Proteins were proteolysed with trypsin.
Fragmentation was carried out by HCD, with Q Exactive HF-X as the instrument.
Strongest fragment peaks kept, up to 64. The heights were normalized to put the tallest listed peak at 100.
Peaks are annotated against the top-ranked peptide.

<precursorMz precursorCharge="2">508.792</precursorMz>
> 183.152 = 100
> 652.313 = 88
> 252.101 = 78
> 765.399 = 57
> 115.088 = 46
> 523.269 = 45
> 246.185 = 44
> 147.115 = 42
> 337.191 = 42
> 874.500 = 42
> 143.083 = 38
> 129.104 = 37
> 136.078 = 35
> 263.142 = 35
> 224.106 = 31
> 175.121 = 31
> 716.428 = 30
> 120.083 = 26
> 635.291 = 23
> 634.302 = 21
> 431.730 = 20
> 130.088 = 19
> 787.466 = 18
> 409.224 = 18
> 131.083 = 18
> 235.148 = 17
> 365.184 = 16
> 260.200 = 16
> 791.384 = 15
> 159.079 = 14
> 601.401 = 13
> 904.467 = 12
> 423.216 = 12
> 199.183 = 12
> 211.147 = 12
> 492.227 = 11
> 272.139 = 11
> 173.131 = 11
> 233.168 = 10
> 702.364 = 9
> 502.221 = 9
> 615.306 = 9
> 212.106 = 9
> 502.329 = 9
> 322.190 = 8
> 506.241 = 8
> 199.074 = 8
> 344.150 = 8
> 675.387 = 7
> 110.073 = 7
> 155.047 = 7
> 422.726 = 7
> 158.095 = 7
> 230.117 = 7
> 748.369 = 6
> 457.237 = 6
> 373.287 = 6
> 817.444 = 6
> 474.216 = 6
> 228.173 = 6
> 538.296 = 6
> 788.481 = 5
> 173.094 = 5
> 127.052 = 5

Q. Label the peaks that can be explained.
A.
115.09 → a2
129.10 → y1-H2O
130.09 → y1-NH3
143.08 → b2
147.12 → y1
212.11 → b3-H2O
230.12 → b3
260.20 → y2
344.15 → int(DVE)
373.29 → y3
457.24 → int(DVEI)
502.33 → y4
601.40 → y5
716.43 → y6
787.47 → y7
874.50 → y8

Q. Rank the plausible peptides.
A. AASADVEIIK
P(correct): 99%

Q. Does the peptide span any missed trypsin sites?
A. The peptide contains none.

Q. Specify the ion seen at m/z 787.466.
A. The ion observed at m/z 787.466 is y7. It represents the last 7 residues (ADVEIIK), charge 1+.